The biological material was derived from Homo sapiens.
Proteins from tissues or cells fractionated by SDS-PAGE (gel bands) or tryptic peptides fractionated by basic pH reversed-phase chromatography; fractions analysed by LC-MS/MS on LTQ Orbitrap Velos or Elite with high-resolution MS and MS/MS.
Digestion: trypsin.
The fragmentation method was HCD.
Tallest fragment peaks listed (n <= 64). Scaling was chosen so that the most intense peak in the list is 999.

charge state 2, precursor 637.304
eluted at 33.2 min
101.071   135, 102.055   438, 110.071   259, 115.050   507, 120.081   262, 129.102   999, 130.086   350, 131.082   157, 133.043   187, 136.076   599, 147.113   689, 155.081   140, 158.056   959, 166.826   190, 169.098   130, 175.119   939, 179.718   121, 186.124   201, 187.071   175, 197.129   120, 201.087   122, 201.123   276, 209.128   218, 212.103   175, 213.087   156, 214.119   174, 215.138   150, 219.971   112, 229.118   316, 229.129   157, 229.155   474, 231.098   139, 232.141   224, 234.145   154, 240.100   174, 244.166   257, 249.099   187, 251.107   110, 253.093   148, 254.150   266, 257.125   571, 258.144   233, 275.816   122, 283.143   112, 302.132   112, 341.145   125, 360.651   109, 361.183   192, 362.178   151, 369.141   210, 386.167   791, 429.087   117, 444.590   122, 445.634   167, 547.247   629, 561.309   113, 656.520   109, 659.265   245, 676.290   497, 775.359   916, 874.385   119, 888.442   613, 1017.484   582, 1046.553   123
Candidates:
1. (+43.01)-NVELVEGEEGR	99%
Elemental formula: C51H84N16O22 | Cleavages seen: 9 of 10 | Protein's organism: Homo sapiens | Neutral mass: 1272.593 Da | Residues whose order the peaks leave open: G7-E8
Ion assignments:
101.071   135 = unassigned, 102.055   438 = immonium E, 110.071   259 = unassigned, 115.050   507 = unassigned, 120.081   262 = unassigned, 129.102   999 = unassigned, 130.086   350 = unassigned, 131.082   157 = unassigned, 133.043   187 = unassigned, 136.076   599 = unassigned, 147.113   689 = unassigned, 155.081   140 = unassigned, 158.056   959 = b1, 166.826   190 = unassigned, 169.098   130 = unassigned, 175.119   939 = y1, 179.718   121 = unassigned, 186.124   201 = unassigned, 187.071   175 = internal EG, 197.129   120 = unassigned, 201.087   122 = unassigned, 201.123   276 = internal VE-CO, 209.128   218 = unassigned, 212.103   175 = unassigned, 213.087   156 = unassigned, 214.119   174 = unassigned, 215.138   150 = unassigned, 219.971   112 = unassigned, 229.118   316 = internal VE, 229.129   157 = a2, 229.155   474 = unassigned, 231.098   139 = unassigned, 232.141   224 = y2, 234.145   154 = unassigned, 240.100   174 = b2-NH3, 244.166   257 = unassigned, 249.099   187 = unassigned, 251.107   110 = unassigned, 253.093   148 = unassigned, 254.150   266 = unassigned, 257.125   571 = b2, 258.144   233 = unassigned, 275.816   122 = unassigned, 283.143   112 = unassigned, 302.132   112 = unassigned, 341.145   125 = unassigned, 360.651   109 = unassigned, 361.183   192 = y3, 362.178   151 = unassigned, 369.141   210 = b3-NH3, 386.167   791 = b3, 429.087   117 = unassigned, 444.590   122 = unassigned, 445.634   167 = unassigned, 547.247   629 = y5, 561.309   113 = unassigned, 656.520   109 = unassigned, 659.265   245 = y6-NH3, 676.290   497 = y6, 775.359   916 = y7, 874.385   119 = unassigned, 888.442   613 = y8, 1017.484   582 = y9, 1046.553   123 = unassigned